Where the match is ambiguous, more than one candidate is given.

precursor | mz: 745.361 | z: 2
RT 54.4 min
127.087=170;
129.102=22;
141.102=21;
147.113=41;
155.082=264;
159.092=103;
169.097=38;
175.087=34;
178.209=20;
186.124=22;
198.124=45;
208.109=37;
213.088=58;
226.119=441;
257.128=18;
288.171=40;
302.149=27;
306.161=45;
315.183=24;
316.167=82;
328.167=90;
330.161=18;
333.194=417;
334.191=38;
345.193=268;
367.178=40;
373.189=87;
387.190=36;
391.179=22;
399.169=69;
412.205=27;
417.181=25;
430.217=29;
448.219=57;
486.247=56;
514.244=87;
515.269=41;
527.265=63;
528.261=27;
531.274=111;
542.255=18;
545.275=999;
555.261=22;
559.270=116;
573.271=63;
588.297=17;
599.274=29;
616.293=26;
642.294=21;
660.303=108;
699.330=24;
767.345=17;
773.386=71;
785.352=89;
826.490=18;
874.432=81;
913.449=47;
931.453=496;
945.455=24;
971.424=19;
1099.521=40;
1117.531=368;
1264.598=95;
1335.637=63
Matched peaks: 147.113: y1, 333.194: y2, 448.219: y3, 545.275: y4, 660.303: y5, 773.386: y6, 387.190: y6^2, 874.432: y7, 931.453: y8, 1117.531: y9, 1264.598: y10, 1335.637: y11, 155.082: b2, 226.119: b3, 373.189: b4, 559.270: b5, 616.293: b6, 945.455: b9, 129.102: y1-H2O, 315.183: y2-H2O, 316.167: y2-NH3, 430.217: y3-H2O, 527.265: y4-H2O, 642.294: y5-H2O, 913.449: y8-H2O, 1099.521: y9-H2O, 208.109: b3-H2O, 699.330: b7-H2O, 127.087: a2, 198.124: a3, 345.193: a4, 531.274: a5, 588.297: a6, 141.102: int(PA-CO), 169.097: int(PA), 213.088: int(DP), 391.179: int(FWG), 399.169: int(PDW), 159.092: imm. W
Peptide candidates:
1) GPAFWGTLDPDWK: near certain
Share of listed intensity explained: 85% | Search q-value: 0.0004 | From protein: Carbonic anhydrase (A0A075WUA8) | Residues: 49-61 | Stretches of unproven order: G1-P2

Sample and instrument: The sample material stems from Pyropia haitanensis. Sample details: material: thalli; treatment: desiccation to 5% relative water content. The enzyme used for digestion was trypsin. Note that the data were acquired on Orbitrap Fusion Lumos with HCD fragmentation.